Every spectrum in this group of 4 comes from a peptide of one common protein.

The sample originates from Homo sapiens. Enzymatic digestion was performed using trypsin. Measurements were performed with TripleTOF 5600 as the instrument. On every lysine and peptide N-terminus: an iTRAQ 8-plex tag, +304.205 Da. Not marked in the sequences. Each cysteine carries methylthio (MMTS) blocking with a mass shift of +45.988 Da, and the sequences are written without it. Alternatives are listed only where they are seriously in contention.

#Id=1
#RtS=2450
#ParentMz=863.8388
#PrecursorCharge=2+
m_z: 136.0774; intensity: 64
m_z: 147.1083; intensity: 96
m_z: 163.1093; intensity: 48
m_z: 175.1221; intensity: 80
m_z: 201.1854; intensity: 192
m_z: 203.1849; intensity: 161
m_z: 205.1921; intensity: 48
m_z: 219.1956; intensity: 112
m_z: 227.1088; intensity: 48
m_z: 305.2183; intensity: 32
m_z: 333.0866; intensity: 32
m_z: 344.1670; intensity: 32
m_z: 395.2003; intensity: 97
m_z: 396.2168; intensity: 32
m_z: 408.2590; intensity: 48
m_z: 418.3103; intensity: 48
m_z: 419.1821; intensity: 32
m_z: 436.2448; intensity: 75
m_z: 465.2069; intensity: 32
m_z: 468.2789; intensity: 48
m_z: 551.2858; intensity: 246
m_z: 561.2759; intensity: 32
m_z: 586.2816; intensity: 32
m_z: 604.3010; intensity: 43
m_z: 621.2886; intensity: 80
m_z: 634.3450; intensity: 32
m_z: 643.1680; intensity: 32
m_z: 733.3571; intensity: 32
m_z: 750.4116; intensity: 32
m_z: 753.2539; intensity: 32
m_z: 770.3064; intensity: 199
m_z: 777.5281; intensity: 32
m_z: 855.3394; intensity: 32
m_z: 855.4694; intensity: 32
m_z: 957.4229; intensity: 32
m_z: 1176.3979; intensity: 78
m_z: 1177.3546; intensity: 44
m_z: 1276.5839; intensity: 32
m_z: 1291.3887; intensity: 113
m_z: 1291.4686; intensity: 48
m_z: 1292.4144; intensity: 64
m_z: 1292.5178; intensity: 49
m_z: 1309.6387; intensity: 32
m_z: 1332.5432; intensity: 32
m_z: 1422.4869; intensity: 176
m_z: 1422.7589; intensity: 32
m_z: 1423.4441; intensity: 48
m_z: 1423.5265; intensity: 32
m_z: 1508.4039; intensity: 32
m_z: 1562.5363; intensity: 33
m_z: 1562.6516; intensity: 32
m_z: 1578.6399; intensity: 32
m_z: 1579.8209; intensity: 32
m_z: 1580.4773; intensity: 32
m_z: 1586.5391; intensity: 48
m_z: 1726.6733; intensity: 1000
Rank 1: MDCQECPEGYR
Conf.: almost certain
Explained peaks: 175.1221 y1, 395.2003 y3, 621.2886 y5, 770.3064 y6, 1176.3979 y9, 436.2448 b1, 551.2858 b2, 408.2590 a1, 855.3394 prec-NH3 2+, 1726.6733 prec, 136.0774 imm. Y

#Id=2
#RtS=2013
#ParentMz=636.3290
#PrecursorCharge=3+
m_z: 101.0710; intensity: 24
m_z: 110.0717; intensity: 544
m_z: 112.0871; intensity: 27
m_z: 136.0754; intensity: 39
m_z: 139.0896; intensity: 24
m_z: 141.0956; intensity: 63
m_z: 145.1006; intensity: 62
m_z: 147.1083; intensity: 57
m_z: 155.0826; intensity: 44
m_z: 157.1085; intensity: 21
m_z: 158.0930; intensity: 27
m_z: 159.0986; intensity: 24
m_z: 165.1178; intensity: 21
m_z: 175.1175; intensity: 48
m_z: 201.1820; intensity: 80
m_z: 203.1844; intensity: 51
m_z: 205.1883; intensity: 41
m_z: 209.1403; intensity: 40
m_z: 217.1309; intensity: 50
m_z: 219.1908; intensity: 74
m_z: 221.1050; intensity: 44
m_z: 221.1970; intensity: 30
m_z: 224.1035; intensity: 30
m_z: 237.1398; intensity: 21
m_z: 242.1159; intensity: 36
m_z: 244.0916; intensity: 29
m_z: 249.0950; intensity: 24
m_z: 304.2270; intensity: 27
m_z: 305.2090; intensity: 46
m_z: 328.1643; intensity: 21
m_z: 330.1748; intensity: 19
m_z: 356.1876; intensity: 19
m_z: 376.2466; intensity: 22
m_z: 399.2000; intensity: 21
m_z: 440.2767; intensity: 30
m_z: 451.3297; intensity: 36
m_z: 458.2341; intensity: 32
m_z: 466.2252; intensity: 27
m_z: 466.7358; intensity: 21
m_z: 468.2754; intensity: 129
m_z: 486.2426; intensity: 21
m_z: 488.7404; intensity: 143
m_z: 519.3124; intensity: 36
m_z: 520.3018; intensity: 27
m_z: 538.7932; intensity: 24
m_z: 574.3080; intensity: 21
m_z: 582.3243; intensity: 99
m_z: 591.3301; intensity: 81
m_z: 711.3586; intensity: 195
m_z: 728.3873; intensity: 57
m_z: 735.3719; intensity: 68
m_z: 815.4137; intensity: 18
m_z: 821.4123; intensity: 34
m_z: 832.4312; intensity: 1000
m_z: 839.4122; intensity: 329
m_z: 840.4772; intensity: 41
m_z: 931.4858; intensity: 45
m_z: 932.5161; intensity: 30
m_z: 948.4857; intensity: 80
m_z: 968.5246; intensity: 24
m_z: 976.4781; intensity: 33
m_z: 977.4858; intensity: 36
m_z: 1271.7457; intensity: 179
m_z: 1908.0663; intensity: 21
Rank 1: YNEQHVPGSPFTAR
Conf.: almost certain
Explained peaks: 175.1175 y1, 591.3301 y5, 735.3719 y7, 832.4312 y8, 931.4858 y9, 468.2754 b1, 582.3243 b2, 711.3586 b3, 839.4122 b4, 976.4781 b5, 488.7404 b5 2+, 157.1085 y1-H2O, 158.0930 y1-NH3, 330.1748 y3-NH3, 574.3080 y5-NH3, 815.4137 y8-NH3, 821.4123 b4-H2O, 440.2767 a1, 948.4857 a5, 155.0826 int(PG), 244.0916 int(NE), 101.0710 imm. Q, 110.0717 imm. H, 112.0871 imm. R-NH3, 136.0754 imm. Y, 305.2090 intact tag, 977.4858 b5 13C

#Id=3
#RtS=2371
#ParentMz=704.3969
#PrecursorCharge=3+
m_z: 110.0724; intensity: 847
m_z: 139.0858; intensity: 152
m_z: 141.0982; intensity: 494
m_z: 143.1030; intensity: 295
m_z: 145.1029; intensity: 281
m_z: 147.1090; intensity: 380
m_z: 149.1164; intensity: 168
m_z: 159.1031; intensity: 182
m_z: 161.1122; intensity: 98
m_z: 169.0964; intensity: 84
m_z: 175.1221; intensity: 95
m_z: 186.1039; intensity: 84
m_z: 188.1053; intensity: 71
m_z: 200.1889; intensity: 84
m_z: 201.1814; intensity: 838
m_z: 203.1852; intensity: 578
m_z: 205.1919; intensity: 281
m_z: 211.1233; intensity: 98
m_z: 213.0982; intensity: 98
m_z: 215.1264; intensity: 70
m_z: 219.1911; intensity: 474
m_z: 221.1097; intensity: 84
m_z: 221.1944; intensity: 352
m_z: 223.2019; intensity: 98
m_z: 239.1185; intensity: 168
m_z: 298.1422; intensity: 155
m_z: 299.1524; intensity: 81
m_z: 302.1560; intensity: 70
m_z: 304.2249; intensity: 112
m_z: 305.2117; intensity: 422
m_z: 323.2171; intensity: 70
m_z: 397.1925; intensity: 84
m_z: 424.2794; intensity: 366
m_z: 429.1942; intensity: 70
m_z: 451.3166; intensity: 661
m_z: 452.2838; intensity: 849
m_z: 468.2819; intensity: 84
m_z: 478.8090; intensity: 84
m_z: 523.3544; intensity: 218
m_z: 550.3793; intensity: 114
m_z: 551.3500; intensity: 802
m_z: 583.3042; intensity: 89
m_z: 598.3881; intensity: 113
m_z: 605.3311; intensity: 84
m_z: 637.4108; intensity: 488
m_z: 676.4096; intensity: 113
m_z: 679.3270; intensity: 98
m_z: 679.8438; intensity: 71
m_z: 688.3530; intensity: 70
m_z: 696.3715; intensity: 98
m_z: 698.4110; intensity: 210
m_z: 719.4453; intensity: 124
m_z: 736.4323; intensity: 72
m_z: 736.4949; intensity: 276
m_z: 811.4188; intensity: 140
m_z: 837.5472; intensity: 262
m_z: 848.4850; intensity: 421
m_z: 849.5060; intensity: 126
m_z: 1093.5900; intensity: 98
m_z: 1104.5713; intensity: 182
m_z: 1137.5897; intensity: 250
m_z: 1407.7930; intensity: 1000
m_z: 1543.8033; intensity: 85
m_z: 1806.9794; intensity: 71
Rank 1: FVPAEMGTHTVSVK
Conf.: almost certain
Explained peaks: 451.3166 y1, 550.3793 y2, 637.4108 y3, 736.4949 y4, 837.5472 y5, 452.2838 b1, 551.3500 b2, 719.4453 b4, 848.4850 b5, 1137.5897 b8, 688.3530 b10 2+, 1543.8033 b12-H2O, 424.2794 a1, 523.3544 a2, 298.1422 int(PAE), 110.0724 imm. H, 305.2117 intact tag

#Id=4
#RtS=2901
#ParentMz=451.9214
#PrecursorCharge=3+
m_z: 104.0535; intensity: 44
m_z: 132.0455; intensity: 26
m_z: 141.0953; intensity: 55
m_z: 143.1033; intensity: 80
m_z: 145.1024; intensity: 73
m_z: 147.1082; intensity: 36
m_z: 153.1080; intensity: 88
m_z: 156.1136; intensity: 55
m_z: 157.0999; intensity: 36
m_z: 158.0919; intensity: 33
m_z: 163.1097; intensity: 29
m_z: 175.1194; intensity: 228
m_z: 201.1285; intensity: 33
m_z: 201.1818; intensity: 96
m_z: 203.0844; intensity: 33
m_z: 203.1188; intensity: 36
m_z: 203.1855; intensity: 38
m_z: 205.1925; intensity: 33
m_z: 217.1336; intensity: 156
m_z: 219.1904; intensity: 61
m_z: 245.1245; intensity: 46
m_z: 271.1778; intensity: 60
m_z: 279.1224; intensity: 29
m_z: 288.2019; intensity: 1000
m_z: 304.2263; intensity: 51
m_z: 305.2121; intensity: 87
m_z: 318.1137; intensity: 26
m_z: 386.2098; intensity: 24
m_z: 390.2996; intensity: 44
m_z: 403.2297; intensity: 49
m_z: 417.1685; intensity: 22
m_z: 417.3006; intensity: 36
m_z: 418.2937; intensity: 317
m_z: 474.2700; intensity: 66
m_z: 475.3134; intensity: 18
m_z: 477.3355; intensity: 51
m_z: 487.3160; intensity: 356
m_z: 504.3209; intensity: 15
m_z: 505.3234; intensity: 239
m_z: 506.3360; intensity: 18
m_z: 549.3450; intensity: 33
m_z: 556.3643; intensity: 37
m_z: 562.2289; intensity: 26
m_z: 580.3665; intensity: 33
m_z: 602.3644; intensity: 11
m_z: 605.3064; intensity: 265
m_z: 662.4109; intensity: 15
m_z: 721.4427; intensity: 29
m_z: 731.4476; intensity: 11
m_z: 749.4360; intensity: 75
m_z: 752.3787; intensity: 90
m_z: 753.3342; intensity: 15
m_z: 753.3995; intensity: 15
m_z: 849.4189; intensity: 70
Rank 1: LSPFMADIR
Conf.: almost certain
Explained peaks: 175.1194 y1, 288.2019 y2, 403.2297 y3, 474.2700 y4, 605.3064 y5, 752.3787 y6, 849.4189 y7, 418.2937 b1, 505.3234 b2, 749.4360 b4, 158.0919 y1-NH3, 271.1778 y2-NH3, 386.2098 y3-NH3, 487.3160 b2-H2O, 731.4476 b4-H2O, 390.2996 a1, 477.3355 a2, 203.0844 int(MA), 318.1137 int(MAD), 562.2289 int(PFMAD), 104.0535 imm. M, 305.2121 intact tag

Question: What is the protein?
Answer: Filamin-A (FLNA, P21333).